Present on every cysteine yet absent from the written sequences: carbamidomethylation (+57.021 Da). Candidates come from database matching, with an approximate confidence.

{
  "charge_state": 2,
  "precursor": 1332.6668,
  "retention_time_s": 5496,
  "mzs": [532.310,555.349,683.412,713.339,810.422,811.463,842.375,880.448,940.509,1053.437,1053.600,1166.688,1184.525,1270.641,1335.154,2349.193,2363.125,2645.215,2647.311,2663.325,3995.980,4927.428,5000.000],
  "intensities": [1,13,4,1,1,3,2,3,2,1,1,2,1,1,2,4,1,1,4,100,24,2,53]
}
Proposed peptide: VSDPNWEELNQWLIEQGAPPLTK, 0.90
Chemical formula: C121H182N30O38; Calculated monoisotopic mass: 2663.3231 Da; Matched intensity: 12%; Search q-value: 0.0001; Protein: UDP-glycosyltransferase (JYZ213_LOCUS20968, A0A814NMH7); Protein positions: 184-206; Neutral mass: 2663.319 Da; Residues whose order the peaks leave open: V1-N10, Q11-W12, G17-A18, P19-K23
What each peak is:
y_5	555.349
y_7	683.412
y_8	811.463
y_9	940.509
y_10	1053.600
y_11	1166.688
b_10	1184.525
b_9-NH3	1053.437

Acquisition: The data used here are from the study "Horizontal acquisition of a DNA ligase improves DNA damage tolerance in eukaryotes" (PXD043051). Sample species: Adineta vaga. Conditions of this sample: material: whole animal soluble protein extract. The sample was digested using trypsin. MS used: timsTOF Pro.